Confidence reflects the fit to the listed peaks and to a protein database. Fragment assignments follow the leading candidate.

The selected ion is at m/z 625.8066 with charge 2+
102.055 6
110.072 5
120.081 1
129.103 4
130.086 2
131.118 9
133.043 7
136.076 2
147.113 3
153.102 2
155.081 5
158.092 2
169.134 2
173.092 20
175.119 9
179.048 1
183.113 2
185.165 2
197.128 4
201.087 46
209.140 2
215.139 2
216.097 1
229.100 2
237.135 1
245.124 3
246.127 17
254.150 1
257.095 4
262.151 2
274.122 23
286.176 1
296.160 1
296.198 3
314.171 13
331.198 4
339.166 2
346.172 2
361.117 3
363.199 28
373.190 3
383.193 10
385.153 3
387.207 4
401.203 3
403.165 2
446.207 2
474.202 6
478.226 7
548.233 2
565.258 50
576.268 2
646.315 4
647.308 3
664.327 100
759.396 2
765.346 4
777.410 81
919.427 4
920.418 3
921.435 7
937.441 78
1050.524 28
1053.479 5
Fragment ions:
| m/z | ion |
|---|---|
| 664.33 | y6 |
| 777.41 | y7 |
| 937.44 | y8 |
| 565.26 | y5 |
| 201.09 | b2 |
| 363.20 | y3 |
| 1050.52 | y9 |
| 274.12 | int LC(+57.02) |
| 173.09 | a2 |
| 246.13 | int LC(+57.02)-CO |
| 314.17 | b3 |
| 175.12 | y1 |
| 478.23 | y4 |
| 133.04 | immonium C(cam) |
| 102.06 | immonium E |
| 474.20 | b4 |
| 919.43 | y8-H2O |
| 646.32 | y6-H2O |
| 387.21 | int LC(+57.02)I |
| 385.15 | int ELC(+57.02)-H2O |
| 920.42 | y8-NH3 |
| 373.19 | int C(+57.02)IV |
| 245.12 | y2-NH3 |
| 446.21 | a4 |
| 158.09 | y1-NH3 |
| 262.15 | y2 |
| 346.17 | y3-NH3 |
| 403.17 | int ELC(+57.02) |
| 548.23 | y5-NH3 |
| 759.40 | y7-H2O |
| 286.18 | a3 |
| 296.16 | b3-H2O |
What it could be:
* AELC(+57.02)IVSDTSR, probability 99%
PTMs: carbamidomethylation on C4; Elemental formula: C50H87N15O20S; Calculated mass: 1249.5973 Da; Matched intensity: 85%; Protein: Beta-galactosidase (lacZ, A0A0B7GXG2); Residues: 252-262; Neutral mass: 1249.599 Da

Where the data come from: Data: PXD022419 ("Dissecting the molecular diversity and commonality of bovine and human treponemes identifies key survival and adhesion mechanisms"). Sample details: organism: Treponema phagedenis; material: cell pellet. Digestion of the proteins employed trypsin. The mass spectrometer used for acquisition was Q Exactive.